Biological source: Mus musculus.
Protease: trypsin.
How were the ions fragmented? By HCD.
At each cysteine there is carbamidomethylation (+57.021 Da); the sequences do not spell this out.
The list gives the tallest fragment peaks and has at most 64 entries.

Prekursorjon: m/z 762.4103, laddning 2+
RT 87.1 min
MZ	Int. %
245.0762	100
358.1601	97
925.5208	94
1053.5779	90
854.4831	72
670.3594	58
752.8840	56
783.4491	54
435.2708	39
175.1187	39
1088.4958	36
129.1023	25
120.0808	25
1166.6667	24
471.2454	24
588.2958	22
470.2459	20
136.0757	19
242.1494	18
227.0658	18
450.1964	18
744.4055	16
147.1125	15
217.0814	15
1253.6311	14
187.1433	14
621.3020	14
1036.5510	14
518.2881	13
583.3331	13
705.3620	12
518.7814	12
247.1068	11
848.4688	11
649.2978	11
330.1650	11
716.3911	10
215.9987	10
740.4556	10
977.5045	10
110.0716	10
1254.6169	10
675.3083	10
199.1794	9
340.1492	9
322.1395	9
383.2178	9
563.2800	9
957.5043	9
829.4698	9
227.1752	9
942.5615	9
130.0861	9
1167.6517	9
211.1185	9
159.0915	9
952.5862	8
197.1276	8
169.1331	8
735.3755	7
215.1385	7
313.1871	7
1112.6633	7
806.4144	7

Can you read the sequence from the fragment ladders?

For the precursor at m/z 762.4103 in charge state 2+, the neutral mass is 1522.806 Da.

The y-ion series, read from the C-terminus, with a start of 19.018 (water plus a proton):
y1 175.1187: +156.1009 = R
y3 383.2178: +208.0991 = a gap that fits A + H (order open)
y4 470.2459: +87.0281 = S
y5 583.3331: +113.0872 = L/I
y6 670.3594: +87.0263 = S
y7 783.4491: +113.0897 = L/I
y8 854.4831: +71.0340 = A
y9 925.5208: +71.0377 = A
y10 1053.5779: +128.0571 = Q
y11 1166.6667: +113.0888 = L/I
MH+ - last y ion: 357.15 = an unresolved gap

Reading the b ions from the N-terminus, with a proton (1.007) as the start:
b2 245.0762: +244.0689 = a gap that fits D + E, or M(+15.99) + P (order open)
b3 358.1601: +113.0839 = L/I
b4 471.2454: +113.0853 = L/I

Sequence with mass gaps: <gap 244.0689>LLQAALSLS<gap 208.0991>R. Each L may be isoleucine.

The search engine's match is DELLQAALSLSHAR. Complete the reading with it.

- DE: calculated 244.070, observed 244.0689
- HA: calculated 208.096, observed 208.0991
Total: 1522.810 Da calculated, 1522.806 Da from the precursor.

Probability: 0.99
Assignments: H immonium 110.0716; y1 175.1187; int(LL-CO) 199.1794; a2 217.0814; b2-H2O 227.0658; int(LL) 227.1752; int(LQ) 242.1494; b2 245.0762; int(LQA) 313.1871; a3 330.1650; b3-H2O 340.1492; b3 358.1601; y3 383.2178; y4 470.2459; b4 471.2454; y10-H2O²⁺ 518.2881; y10-NH3²⁺ 518.7814; y5 583.3331; y6 670.3594; y7 783.4491; y8 854.4831; y9 925.5208; y10 1053.5779; y11 1166.6667